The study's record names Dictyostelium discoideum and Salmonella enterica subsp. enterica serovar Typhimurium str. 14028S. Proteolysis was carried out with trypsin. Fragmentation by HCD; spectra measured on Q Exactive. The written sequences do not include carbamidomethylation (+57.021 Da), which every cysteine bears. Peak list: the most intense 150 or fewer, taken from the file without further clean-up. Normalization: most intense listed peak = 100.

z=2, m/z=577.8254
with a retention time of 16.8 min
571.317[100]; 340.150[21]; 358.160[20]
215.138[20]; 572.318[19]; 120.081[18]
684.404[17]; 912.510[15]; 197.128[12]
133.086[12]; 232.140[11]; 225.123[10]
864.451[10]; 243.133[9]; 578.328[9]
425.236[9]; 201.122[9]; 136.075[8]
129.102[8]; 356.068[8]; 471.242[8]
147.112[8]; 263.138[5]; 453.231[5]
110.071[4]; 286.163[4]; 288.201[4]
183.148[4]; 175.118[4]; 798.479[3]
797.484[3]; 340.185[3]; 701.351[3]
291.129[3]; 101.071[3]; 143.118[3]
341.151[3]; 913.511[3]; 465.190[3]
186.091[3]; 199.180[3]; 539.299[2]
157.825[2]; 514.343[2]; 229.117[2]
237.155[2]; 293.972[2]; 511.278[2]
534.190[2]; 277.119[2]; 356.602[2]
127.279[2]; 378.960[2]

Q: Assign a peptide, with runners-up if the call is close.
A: ELDLIPIEGR
Assignment confidence: 0.99

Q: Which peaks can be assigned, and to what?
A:
175.12  y1
232.14  y2
571.32  y5
286.16  y5^2
684.40  y6
797.48  y7
912.51  y8
243.13  b2
358.16  b3
471.24  b4
225.12  b2-H2O
340.15  b3-H2O
453.23  b4-H2O
215.14  a2
201.12  internal-LD-CO
229.12  internal-LD
340.19  internal-PIE
341.15  b3-H2O+i
572.32  y5+i
913.51  y8+i